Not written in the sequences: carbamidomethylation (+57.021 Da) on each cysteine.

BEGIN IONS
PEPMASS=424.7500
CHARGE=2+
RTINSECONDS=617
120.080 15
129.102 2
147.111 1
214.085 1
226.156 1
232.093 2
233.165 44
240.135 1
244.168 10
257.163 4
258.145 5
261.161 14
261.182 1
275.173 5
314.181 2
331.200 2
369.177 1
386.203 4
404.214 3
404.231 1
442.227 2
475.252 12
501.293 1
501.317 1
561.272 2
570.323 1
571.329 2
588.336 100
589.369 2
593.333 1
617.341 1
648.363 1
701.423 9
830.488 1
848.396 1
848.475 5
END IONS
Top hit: FILAEQK (firm)
Calculated mass: 847.4804 Da; Mass error: +6.0 ppm; Share of listed intensity explained: 83%; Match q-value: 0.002; Stretches of unproven order: none
Labelled peaks:
147.111  y1
275.173  y2
404.214  y3
475.252  y4
588.336  y5
701.423  y6
261.161  b2
129.102  y1-H2O
257.163  y2-H2O
258.145  y2-NH3
386.203  y3-H2O
570.323  y5-H2O
233.165  a2
120.080  imm. F

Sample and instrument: The sample under study is from Strongyloides stercoralis. The study characterises the proteome of Strongyloides stercoralis infective third-stage larvae (iL3) cultured from the stool of an infected person. Identified proteins were annotated by GO and InterPro terms and screened for low homology and predicted B-cell epitopes to propose serodiagnostic candidates. There is no comparison between conditions. Conditions of this sample: material: infective third-stage larvae (iL3); time: 3 days agar plate culture; extract: RapiGest SF in TEAB lysate, tryptic digest. Protease used: trypsin. Source instrument: TripleTOF 5600.